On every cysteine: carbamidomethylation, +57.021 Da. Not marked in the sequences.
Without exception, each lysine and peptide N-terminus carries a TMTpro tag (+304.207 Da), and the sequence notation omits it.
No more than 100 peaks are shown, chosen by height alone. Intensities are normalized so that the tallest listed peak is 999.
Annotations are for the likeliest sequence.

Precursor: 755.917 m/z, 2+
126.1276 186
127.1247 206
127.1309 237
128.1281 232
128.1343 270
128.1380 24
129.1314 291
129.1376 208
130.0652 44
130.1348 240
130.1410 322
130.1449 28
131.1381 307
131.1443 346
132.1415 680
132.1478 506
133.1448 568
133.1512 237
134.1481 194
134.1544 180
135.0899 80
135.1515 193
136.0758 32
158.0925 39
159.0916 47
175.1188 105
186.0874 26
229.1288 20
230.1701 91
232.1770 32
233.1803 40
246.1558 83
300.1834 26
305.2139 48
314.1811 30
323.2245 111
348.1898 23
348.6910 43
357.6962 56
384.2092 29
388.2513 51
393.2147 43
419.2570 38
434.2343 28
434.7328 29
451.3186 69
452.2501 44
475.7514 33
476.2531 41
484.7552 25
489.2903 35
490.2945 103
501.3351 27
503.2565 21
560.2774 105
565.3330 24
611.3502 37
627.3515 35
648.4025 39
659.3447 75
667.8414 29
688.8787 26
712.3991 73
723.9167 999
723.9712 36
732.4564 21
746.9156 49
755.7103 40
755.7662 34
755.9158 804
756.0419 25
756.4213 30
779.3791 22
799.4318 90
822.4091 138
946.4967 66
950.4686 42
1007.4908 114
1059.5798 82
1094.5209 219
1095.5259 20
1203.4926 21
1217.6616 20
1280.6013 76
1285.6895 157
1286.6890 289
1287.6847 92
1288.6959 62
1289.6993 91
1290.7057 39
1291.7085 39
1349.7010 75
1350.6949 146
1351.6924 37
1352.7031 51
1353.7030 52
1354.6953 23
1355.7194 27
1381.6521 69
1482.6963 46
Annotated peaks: 723.9167: precursor-CH4SO²⁺; 755.9158: precursor²⁺; 132.1415: reporter; 133.1448: reporter; 132.1478: reporter; 131.1443: reporter; 130.1410: reporter; 131.1381: reporter; 129.1314: reporter; 128.1343: reporter; 130.1348: reporter; 133.1512: reporter; 127.1309: reporter; 128.1281: reporter; 129.1376: reporter; 127.1247: reporter; 134.1481: reporter; 135.1515: reporter; 126.1276: reporter; 134.1544: reporter; 799.4318: b4; 1059.5798: y6; 712.3991: b3; 451.3186: y1; 946.4967: y5; 746.9156: precursor-H2O²⁺; 305.2139: whole tag; 452.2501: b1; 648.4025: b3-CH4SO; 611.3502: y2; 756.4213: precursor²⁺ iso1; 130.1449: reporter; 501.3351: b2-CH4SO; 128.1380: reporter; 565.3330: b2
Best candidate: M(+15.99)LFSTCK
Certainty: 90%
Mods: oxidation on M1; Intensity explained: 68%; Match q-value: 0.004; Protein: Peroxisomal carnitine O-octanoyltransferase (Crot, Q9DC50); Location: 161-167; Organism: Mus musculus; Order not shown by the fragments: none

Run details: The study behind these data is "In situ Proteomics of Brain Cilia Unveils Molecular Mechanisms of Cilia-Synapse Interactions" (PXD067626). Species of origin: Mus musculus. Streptavidin bead enrichment of biotinylated proteins, on-bead trypsin digestion, TMTpro labelling, pooling, high-pH reversed-phase fractionation (6 or 12 fractions); nanoLC on Accucore C18 with FAIMS on Orbitrap Exploris 480 or Ascend, HCD MS2. Sample details: extract: streptavidin-enriched biotinylated proteins; fraction: fraction 11. Digestion was done with trypsin. The technique used to fragment the peptides was HCD.